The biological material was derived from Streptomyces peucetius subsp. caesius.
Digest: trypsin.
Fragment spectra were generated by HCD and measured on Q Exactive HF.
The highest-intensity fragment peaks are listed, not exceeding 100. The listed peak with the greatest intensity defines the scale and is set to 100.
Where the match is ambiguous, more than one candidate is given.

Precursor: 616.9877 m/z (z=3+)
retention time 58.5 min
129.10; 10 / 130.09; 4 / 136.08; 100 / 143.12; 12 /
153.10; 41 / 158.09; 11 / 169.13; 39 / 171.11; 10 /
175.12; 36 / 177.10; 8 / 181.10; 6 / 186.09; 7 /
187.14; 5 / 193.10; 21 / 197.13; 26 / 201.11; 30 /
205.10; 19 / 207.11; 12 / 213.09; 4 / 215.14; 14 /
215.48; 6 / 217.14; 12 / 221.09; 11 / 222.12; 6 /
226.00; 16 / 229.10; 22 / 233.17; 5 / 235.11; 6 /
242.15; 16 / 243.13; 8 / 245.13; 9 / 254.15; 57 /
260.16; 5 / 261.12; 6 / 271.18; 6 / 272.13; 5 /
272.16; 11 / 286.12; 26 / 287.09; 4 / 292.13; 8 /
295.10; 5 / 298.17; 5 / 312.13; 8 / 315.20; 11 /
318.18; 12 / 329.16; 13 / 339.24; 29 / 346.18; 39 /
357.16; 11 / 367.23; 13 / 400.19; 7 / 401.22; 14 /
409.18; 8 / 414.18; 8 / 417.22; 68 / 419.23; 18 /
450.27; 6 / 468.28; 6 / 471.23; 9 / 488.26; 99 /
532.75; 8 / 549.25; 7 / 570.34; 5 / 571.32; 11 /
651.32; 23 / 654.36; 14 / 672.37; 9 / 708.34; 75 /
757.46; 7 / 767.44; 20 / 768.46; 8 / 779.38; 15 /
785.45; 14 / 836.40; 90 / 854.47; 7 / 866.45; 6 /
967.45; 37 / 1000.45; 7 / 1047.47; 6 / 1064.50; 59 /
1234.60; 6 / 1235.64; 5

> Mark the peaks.
175.12 y1, 346.18 y3, 417.22 y4, 488.26 y5, 651.32 y6, 708.34 y7, 779.38 y8, 836.40 y9, 967.45 y10, 1064.50 y11, 532.75 y11 2+, 1234.60 y13, 205.10 b2, 318.18 b3, 419.23 b4, 672.37 b7, 785.45 b8, 158.09 y1-NH3, 272.13 y2-NH3, 329.16 y3-NH3, 400.19 y4-NH3, 471.23 y5-NH3, 1047.47 y11-NH3, 401.22 b4-H2O, 654.36 b7-H2O, 767.44 b8-H2O, 177.10 a2, 757.46 a8, 143.12 GL-CO internal, 169.13 PV-CO internal, 171.11 GL internal, 186.09 GAG internal, 187.14 LT-CO internal, 193.10 GY-CO internal, 197.13 PV internal, 201.11 PM-CO internal, 207.11 YA-CO internal, 215.14 LT internal, 221.09 GY internal, 229.10 PM internal, 235.11 YA internal, 254.15 PVG internal, 272.16 GLT internal, 286.12 PMG internal, 292.13 AGY internal, 298.17 TPV internal, 357.16 PMGA internal, 367.23 PVGL internal, 414.18 PMGAG internal, 136.08 immonium Y

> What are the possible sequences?
FGLTPVGLPMGAGYAAGNR - almost certain, 99%